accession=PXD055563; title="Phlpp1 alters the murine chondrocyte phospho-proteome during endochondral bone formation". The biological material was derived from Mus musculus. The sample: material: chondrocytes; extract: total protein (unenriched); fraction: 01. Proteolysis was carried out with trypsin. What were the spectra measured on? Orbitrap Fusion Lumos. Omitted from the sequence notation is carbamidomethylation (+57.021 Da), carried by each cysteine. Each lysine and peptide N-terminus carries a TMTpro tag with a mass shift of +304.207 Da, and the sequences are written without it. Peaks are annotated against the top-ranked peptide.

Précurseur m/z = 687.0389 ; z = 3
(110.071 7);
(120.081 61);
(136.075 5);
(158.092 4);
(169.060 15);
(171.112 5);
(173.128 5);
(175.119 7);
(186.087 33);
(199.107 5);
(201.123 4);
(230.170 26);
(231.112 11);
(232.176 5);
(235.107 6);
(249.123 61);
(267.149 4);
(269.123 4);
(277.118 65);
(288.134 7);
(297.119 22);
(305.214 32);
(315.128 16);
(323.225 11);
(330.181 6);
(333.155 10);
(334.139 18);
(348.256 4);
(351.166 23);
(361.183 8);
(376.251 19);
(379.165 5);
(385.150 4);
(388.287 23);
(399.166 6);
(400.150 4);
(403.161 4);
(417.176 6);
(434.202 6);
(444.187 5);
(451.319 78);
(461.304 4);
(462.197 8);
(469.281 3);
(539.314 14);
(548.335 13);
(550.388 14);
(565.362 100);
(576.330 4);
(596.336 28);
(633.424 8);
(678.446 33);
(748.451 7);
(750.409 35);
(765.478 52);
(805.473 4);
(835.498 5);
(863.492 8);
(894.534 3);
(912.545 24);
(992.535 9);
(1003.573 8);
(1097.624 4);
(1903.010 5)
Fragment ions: [(451.319, "y1 +K"), (550.388, "y2 +V"), (376.251, "b1 +A"), (539.314, "b2 +Y"), (596.336, "b3 +G"), (750.409, "b5 +PG"), (863.492, "b6 +I"), (992.535, "b7 +E"), (633.424, "y3-CH4SO"), (748.451, "y4-CH4SO"), (805.473, "y5-CH4SO"), (1003.573, "y7-CH4SO"), (348.256, "a1"), (835.498, "a6"), (136.075, "immonium Y"), (305.214, "whole tag")]
Leading candidate: AYGPGIEPTGN[Deamidated]M[Oxidation]VK, probability 0.70; AYGPGIEP[Oxidation]TGN[Deamidated]MVK, probability 0.20
Observed mass: 2058.095 Da